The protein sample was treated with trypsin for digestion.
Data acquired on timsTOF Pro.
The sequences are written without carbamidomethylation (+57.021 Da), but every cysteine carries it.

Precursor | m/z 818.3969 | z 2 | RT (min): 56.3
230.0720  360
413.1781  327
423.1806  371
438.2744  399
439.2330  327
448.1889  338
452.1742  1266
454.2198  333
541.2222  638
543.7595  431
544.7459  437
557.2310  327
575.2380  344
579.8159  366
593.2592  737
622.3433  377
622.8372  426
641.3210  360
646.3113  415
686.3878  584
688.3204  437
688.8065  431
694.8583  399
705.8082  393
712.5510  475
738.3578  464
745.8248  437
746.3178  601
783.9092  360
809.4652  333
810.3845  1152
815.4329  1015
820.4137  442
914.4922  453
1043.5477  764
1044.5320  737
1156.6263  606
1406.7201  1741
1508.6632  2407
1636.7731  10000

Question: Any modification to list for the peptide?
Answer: The answer is no.

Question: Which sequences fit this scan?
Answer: GGDYSLEVETFYKK (99%)

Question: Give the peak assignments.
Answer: 438.27 y3, 439.23 int(FYK), 575.24 b6-H2O, 593.26 b6, 622.34 y10++, 686.39 y5, 694.86 y11-H2O++, 815.43 y6, 914.49 y7, 1043.55 y8, 1156.63 y9, 1406.72 y11

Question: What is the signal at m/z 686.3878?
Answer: m/z 686.3878 is y5: the last 5 residues (TFYKK), charge 1+.

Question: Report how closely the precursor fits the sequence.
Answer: Calculation gives m/z 818.3987, hence an error of -2.2 ppm.

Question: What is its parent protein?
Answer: isocitrate dehydrogenase (NADP(+)) (SAMN05444388_10680, A0A1M5PWA5), residues 571 to 584.

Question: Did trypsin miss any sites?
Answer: 1 found, after K13.